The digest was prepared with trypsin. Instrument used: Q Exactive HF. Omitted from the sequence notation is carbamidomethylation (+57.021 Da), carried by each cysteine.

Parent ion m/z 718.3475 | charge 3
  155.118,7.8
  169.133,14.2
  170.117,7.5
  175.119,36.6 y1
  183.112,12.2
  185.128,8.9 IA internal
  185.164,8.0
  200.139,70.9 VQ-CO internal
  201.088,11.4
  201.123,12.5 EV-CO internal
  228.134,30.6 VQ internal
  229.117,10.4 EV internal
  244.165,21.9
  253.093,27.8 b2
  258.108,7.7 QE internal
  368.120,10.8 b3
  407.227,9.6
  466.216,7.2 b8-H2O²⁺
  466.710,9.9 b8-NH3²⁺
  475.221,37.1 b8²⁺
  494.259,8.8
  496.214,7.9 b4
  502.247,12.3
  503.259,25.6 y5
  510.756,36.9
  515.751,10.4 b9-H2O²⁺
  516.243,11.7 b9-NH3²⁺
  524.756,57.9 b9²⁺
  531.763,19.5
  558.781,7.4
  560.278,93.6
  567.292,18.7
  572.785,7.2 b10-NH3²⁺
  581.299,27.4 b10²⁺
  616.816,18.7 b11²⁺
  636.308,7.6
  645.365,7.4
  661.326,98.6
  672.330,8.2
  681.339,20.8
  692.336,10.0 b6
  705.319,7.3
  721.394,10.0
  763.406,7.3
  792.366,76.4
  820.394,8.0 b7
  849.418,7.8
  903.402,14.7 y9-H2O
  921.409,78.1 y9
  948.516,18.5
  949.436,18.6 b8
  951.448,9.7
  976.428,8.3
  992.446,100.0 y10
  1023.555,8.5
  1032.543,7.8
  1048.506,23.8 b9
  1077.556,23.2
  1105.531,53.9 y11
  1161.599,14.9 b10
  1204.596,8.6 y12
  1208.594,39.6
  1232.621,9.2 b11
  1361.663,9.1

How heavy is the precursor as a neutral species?
From (m/z − 1.00728) × 3 we get 2152.021 Da.

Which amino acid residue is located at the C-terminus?
R, that is, arginine.

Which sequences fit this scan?
DHDKPVQEVIAAMTN(deam)GGVDR (90%)

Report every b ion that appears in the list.
b2, b3, b4, b6, b7, b8, b9, b10 and b11.

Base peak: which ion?
Peak at m/z 992.446, assigned y10: the last 10 residues (AAMTNGGVDR), charge 1+.

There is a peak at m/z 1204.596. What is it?
The peak at m/z 1204.596 belongs to y12, i.e. the last 12 residues (VIAAMTNGGVDR), charge 1+.